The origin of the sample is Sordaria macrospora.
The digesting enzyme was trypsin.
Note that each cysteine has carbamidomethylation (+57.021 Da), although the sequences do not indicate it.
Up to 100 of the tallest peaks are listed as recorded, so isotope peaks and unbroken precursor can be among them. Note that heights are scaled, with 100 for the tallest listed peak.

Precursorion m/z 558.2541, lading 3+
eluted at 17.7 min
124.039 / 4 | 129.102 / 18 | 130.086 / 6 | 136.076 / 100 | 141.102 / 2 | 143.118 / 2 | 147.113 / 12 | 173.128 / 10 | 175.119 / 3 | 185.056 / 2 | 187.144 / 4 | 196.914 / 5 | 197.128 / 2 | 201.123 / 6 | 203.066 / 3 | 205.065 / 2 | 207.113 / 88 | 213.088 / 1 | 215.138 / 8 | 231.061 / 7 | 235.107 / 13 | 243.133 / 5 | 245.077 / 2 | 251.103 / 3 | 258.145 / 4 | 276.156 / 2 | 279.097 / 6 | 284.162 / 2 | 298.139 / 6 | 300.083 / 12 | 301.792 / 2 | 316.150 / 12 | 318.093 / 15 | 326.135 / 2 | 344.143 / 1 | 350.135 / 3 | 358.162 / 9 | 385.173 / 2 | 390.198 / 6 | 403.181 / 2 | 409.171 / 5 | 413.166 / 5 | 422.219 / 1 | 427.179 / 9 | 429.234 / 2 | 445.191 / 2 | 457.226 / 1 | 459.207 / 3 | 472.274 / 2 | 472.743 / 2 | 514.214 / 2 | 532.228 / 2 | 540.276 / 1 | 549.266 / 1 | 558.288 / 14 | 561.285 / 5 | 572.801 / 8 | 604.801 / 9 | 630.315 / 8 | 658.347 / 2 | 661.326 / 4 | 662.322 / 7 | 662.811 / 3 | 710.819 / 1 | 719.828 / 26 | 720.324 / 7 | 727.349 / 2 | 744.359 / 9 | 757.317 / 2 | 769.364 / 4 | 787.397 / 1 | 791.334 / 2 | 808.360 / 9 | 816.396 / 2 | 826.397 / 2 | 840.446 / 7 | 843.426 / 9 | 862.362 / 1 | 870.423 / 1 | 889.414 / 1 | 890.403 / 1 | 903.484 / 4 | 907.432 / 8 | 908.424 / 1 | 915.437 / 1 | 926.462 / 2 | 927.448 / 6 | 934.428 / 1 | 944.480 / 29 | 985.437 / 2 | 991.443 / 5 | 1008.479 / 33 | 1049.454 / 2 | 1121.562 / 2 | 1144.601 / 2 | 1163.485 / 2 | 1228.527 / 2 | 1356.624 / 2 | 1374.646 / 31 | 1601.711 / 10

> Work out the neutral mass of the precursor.
1671.740 Da, calculated as (m/z − 1.00728) × 3.

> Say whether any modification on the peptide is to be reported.
Yes - oxidation on M9.

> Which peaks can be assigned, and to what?
129.102 y1-H2O+ | 130.086 y1-NH3+ | 136.076 imm Y | 147.113 y1+ | 173.128 internal-SI-CO | 185.056 internal-DS-H2O | 187.144 internal-IT-CO | 197.128 internal-IT-H2O | 201.123 internal-SI | 203.066 internal-DS | 207.113 a2+ | 215.138 internal-IT | 231.061 internal-DD | 235.107 b2+ | 251.103 internal-YD-CO | 258.145 y2-H2O+ | 276.156 y2+ | 279.097 internal-YD | 298.139 internal-DSI-H2O | 300.083 internal-DDS-H2O | 316.150 internal-DSI | 318.093 internal-DDS | 350.135 b3+ | 390.198 y3+ | 561.285 y9++ | 572.801 y10-CH4SO++ | 604.801 y10++ | 661.326 y5+ | 710.819 y12-H2O++ | 719.828 y12++ | 720.324 y12++ 13C | 744.359 y6-CH4SO+ | 791.334 y6-NH3+ | 808.360 y6+ | 889.414 y7-H2O+ | 890.403 y7-NH3+ | 907.432 y7+ | 944.480 y8-CH4SO+ | 1008.479 y8+ | 1121.562 y9+ | 1144.601 y10-CH4SO+ | 1374.646 y12-CH4SO+ | 1601.711 y13+

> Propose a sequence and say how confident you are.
{"AYDDSITVM(ox)RDNEK": "very high"}

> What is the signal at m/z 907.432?
m/z 907.432, ion y7+, the last 7 residues (VMRDNEK), charge 1+.

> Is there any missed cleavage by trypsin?
Cleavage was missed after R10, for a total of 1.

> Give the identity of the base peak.
m/z 136.076 is labelled imm Y, which refers to the immonium ion of tyrosine.